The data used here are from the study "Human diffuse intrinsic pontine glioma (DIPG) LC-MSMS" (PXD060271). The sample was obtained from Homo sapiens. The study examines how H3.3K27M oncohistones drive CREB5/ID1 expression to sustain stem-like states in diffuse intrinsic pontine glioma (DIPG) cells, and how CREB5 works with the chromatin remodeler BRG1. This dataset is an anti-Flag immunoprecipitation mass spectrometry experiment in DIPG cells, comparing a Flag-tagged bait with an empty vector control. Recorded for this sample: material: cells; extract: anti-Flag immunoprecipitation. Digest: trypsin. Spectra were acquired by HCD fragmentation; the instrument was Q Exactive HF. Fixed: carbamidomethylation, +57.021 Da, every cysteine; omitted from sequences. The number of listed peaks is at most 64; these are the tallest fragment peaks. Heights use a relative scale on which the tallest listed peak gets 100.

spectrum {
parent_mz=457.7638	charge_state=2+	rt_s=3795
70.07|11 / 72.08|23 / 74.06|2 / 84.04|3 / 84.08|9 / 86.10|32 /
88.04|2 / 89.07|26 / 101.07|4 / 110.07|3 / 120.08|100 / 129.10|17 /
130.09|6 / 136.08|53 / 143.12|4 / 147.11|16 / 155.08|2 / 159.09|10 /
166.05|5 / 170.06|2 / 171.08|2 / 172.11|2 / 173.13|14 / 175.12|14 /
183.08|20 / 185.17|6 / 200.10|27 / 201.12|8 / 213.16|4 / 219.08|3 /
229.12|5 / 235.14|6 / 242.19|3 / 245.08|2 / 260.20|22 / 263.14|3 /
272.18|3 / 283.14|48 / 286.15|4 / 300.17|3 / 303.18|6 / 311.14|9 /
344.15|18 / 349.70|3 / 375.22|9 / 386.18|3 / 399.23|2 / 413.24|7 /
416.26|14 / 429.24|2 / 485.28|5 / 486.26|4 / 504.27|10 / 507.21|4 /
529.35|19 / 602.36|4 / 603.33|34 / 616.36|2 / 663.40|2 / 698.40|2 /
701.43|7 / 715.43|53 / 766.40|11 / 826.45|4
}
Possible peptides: {"AQWLIQR": 0.99}
Modified residues: none; Elemental formula: C42H67N13O10; Theoretical neutral mass: 913.5134 Da; Intensity explained: 29%; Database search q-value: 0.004; Protein match: Fatty acid synthase (FASN, P49327); Residues: 1901-1907; Protein's organism: Homo sapiens; Order taken from the database: A1-Q2
Explained peaks: [(715.43, "y5"), (86.10, "Imm-L/I"), (200.10, "b2"), (183.08, "b2-17"), (529.35, "y4"), (416.26, "y3"), (175.12, "y1"), (159.09, "Imm-W"), (303.18, "y2"), (286.15, "y2-17"), (101.07, "Imm-Q"), (826.45, "y6-17"), (386.18, "b3"), (84.04, "Imm-Q-17"), (349.70, "y5-17^2"), (399.23, "y3-17"), (172.11, "a2"), (698.40, "y5-17")]